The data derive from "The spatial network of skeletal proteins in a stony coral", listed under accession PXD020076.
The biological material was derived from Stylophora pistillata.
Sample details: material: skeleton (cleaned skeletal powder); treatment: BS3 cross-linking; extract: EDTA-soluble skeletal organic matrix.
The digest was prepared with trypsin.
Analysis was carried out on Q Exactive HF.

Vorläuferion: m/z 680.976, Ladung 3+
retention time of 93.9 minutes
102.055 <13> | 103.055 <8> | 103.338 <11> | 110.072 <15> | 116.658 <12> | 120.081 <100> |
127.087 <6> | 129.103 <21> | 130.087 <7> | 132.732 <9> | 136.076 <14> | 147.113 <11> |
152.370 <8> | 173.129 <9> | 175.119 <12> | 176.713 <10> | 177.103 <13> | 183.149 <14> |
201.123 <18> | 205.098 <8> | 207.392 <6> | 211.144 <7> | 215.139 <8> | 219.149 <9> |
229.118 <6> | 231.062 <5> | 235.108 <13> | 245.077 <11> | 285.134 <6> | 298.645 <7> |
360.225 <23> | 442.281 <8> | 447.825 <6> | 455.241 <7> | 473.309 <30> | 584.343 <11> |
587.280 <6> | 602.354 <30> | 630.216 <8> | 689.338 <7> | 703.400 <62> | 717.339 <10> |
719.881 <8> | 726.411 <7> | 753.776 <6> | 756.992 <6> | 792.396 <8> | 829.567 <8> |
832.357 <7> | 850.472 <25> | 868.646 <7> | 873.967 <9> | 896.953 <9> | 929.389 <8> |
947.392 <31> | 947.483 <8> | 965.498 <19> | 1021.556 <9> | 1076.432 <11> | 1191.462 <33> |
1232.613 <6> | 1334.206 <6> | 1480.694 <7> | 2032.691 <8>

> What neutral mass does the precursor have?
With 1.00728 as the proton mass, (m/z − 1.00728) × 3 = 2039.906 Da.

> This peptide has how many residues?
A total of 18 residues.

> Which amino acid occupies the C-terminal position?
The residue is lysine (K).

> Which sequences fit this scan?
GFIHFDDDEDFTELGGVK [very strong]

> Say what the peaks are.
147.113,y1 +K
360.225,y4 +GGV
473.309,y5 +L
602.354,y6 +E
703.400,y7 +T
850.472,y8 +F
965.498,y9 +D
205.098,b2 +GF
455.241,b4 +IH
717.339,b6 +FD
832.357,b7 +D
947.392,b8 +D
1076.432,b9 +E
1191.462,b10 +D
129.103,y1-H2O
130.087,y1-NH3
584.343,y6-H2O
947.483,y9-H2O
929.389,b8-H2O
177.103,a2
689.338,a6
231.062,int(DD)
245.077,int(DE)
285.134,int(HF)
102.055,imm E
110.072,imm H
120.081,imm F

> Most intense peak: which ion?
Peak m/z 120.081 -> imm F: the immonium ion of phenylalanine.

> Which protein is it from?
Collagenase 3 (MMP13, A0A2B4SM34), residues 200 to 217.

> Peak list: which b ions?
b2, b4, b6, b7, b8, b9 and b10.